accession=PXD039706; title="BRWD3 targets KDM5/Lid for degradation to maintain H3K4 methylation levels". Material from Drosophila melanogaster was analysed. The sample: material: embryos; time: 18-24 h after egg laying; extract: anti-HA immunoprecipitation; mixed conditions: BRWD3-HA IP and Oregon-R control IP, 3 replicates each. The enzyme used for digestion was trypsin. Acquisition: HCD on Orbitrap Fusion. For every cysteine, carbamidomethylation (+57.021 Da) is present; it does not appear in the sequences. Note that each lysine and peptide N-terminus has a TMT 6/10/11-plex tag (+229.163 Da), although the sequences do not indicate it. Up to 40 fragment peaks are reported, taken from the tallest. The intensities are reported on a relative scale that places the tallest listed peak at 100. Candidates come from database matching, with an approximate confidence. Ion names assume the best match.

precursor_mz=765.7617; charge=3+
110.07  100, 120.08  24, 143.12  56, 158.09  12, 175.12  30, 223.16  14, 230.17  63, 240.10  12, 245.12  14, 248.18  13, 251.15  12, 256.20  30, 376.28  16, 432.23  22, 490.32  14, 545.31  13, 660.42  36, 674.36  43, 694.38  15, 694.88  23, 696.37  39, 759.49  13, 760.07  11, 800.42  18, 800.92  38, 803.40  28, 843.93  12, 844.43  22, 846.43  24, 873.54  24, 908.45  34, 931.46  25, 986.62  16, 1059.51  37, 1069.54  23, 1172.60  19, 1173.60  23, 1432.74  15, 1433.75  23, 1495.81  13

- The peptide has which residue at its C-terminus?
  Lysine (K).

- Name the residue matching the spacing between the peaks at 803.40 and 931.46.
  The peaks are 128.06 apart, matching glutamine (Q) with residue mass 128.06.

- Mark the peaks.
  y1 376.28; y2 490.32; y4 660.42; y5 759.49; y6 873.54; y7 986.62; b2 432.23; b3 545.31; b4 674.36; b5 803.40; b6 931.46; b7 1059.51; b8 1172.60; immonium H 110.07; whole tag 230.17; b8 13C 1173.60

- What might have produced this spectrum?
  1. SDLEEQQLHLNVGLNK: 99%